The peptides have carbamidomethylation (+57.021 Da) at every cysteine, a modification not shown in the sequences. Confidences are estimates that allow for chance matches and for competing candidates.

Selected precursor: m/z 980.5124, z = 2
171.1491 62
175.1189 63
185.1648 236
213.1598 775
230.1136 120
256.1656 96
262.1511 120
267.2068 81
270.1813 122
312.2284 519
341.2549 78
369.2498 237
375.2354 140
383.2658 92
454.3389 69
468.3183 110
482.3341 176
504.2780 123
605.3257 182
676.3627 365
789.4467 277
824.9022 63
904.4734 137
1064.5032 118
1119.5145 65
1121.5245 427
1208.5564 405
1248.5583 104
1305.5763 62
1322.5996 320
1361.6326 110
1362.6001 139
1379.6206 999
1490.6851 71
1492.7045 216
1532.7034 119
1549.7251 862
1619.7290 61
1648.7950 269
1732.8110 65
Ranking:
#1 VLVVGLGNSGCDIATELSR (secure, 99%)
Modifications: only the fixed ones
Elemental formula: C82H142N24O29S
Share of listed intensity explained: 87%
Bond coverage: 17 of 18
From protein: Flavin-containing monooxygenase 3 (FMO3, P31513)
Protein positions: 187-205
Taxon: Homo sapiens
Assignments:
171.1491 62 ?
175.1189 63 y1
185.1648 236 a2
213.1598 775 b2
230.1136 120 ?
256.1656 96 internal VVG
262.1511 120 y2
267.2068 81 ?
270.1813 122 internal VGL
312.2284 519 b3
341.2549 78 ?
369.2498 237 internal LVVG
375.2354 140 y3
383.2658 92 ?
454.3389 69 ?
468.3183 110 b5
482.3341 176 ?
504.2780 123 y4
605.3257 182 y5
676.3627 365 y6
789.4467 277 y7
824.9022 63 y16++
904.4734 137 y8
1064.5032 118 y9
1119.5145 65 ?
1121.5245 427 y10
1208.5564 405 y11
1248.5583 104 ?
1305.5763 62 y12-NH3
1322.5996 320 y12
1361.6326 110 ?
1362.6001 139 y13-NH3
1379.6206 999 y13
1490.6851 71 ?
1492.7045 216 y14
1532.7034 119 y15-NH3
1549.7251 862 y15
1619.7290 61 ?
1648.7950 269 y16
1732.8110 65 ?
Probable co-eluting peptide: TQLEELEDELQATEDAK/2 at m/z 981.46, with b2 230.1136, y10 1119.5145, y11 1248.5583, y13 1490.6851, y14 1619.7290, y15 1732.8110

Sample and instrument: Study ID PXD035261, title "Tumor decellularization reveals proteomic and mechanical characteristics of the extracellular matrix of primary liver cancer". The sample was sourced from Homo sapiens. For digestion, trypsin was used. Measured on Orbitrap Fusion Lumos (HCD).